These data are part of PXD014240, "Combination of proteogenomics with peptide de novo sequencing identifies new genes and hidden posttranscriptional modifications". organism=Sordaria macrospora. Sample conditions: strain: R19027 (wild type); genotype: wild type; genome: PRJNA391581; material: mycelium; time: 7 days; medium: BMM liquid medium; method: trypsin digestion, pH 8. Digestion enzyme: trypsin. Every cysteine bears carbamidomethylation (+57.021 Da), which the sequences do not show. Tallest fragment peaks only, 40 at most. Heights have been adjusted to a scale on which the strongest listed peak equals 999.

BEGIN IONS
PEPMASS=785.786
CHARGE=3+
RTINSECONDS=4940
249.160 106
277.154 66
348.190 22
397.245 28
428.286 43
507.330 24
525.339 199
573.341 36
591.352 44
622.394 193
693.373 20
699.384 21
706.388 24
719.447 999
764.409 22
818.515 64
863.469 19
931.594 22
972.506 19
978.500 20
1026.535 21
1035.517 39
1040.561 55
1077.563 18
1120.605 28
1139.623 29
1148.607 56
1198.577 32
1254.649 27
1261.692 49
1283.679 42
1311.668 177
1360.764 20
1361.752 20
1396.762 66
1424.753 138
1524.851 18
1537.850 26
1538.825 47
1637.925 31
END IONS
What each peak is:
428.286  y(4)
525.339  y(5) +P
622.394  y(6) +P
719.447  y(7) +P
818.515  y(8) +V
931.594  y(9) +L
277.154  b(2) +IY
348.190  b(3) +A
1040.561  b(10)
1139.623  b(11) +V
1254.649  b(12) +D
1311.668  b(13) +G
1424.753  b(14) +I
1537.850  b(15) +L
249.160  a(2)
1283.679  a(13)
1396.762  a(14)
573.341  int PPPPAL
Possible sequences:
  IYASNGLIHAVDGILVPPPPALK	very high, 99%
Formula: C111H179N27O29 | Bond coverage: 12 of 22 | Protein match: FAS1 domain-containing protein (SMACR_01367, A0A8S8ZUV7) | Taxon: Sordaria macrospora